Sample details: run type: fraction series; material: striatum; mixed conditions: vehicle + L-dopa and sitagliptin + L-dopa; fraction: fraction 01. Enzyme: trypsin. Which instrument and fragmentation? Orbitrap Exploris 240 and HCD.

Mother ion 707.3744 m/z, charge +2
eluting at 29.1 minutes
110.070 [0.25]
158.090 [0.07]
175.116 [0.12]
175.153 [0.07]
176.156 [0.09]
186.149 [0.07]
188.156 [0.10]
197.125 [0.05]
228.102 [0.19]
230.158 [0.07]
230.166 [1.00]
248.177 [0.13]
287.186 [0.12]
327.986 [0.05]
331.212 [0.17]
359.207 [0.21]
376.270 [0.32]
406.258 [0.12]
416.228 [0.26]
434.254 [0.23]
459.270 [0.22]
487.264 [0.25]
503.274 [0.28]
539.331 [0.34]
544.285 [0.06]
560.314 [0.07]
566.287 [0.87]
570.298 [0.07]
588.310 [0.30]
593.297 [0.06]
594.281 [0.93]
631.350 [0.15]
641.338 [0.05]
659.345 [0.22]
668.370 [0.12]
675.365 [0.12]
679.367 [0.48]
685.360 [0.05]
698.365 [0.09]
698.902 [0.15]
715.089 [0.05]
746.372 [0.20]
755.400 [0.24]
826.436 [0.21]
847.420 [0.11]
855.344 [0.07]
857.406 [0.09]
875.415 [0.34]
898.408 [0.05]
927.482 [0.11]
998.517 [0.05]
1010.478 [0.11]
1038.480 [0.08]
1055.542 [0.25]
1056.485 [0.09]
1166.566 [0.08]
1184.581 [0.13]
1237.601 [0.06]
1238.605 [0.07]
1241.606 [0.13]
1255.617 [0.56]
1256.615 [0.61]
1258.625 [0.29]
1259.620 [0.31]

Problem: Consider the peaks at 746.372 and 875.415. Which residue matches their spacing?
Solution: A gap of 129.043 fits glutamate (E), residue mass 129.043.

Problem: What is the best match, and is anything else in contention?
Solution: [TMT6plex]-EGATASEYK[TMT6plex] - 99%

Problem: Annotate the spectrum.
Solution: 230.166 = tag ion, 331.212 = a1, 359.207 = b1, 376.270 = y1, 416.228 = b2, 459.270 = a3, 487.264 = b3, 539.331 = y2, 560.314 = a4, 570.298 = b4-H2O, 588.310 = b4, 631.350 = a5, 641.338 = b5-H2O, 659.345 = b5, 668.370 = y3, 698.365 = prec-H2O(2+), 746.372 = b6, 755.400 = y4, 826.436 = y5, 847.420 = a7, 857.406 = b7-H2O, 875.415 = b7, 927.482 = y6, 998.517 = y7, 1010.478 = a8, 1038.480 = b8, 1055.542 = y8

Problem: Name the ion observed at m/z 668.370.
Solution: The identity of the m/z 668.370 peak is y3: the last 3 residues (EYK), charge 1+.